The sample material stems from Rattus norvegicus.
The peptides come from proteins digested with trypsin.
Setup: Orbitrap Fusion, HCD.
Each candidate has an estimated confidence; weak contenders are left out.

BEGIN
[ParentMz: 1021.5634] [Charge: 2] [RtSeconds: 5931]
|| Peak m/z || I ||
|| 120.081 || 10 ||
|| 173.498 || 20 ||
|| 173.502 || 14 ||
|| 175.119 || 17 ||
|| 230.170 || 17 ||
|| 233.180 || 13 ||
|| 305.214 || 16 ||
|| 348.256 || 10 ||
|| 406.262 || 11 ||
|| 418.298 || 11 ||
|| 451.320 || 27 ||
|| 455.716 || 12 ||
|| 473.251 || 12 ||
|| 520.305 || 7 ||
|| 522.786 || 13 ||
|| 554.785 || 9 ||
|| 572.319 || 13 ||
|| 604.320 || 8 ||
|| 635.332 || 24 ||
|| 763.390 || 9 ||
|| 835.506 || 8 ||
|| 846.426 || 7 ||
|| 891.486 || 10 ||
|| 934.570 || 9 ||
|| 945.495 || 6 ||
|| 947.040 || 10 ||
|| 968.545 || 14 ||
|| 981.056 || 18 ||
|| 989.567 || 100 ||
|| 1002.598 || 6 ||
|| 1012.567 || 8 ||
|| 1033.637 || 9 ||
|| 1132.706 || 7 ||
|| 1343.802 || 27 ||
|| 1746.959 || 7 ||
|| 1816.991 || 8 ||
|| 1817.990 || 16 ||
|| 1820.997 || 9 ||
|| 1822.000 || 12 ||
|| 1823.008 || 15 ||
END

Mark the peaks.
175.119: y1 | 835.506: y7 | 934.570: y8 | 1033.637: y9 | 1132.706: y10 | 406.262: b1 | 520.305: b2 | 635.332: b3 | 763.390: b4 | 1343.802: y12-CH4SO | 846.426: b5-CH4SO | 945.495: b6-CH4SO | 989.567: parent-CH4SO^2 | 1012.567: parent-H2O^2 | 305.214: cleaved tag

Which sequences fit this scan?
1. (tmtpro)-TNDQM(ox)VVVYLASLIR | near certain

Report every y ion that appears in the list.
y1, y7, y8, y9 and y10.

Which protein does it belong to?
Proteasome 26S subunit, non-ATPase 7 (Psmd7, D4AEH3), residues 259 to 273.

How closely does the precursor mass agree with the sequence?
The calculated value is m/z 1021.5674, and the resulting error is -3.9 ppm.

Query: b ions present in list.
b1, b2, b3 and b4.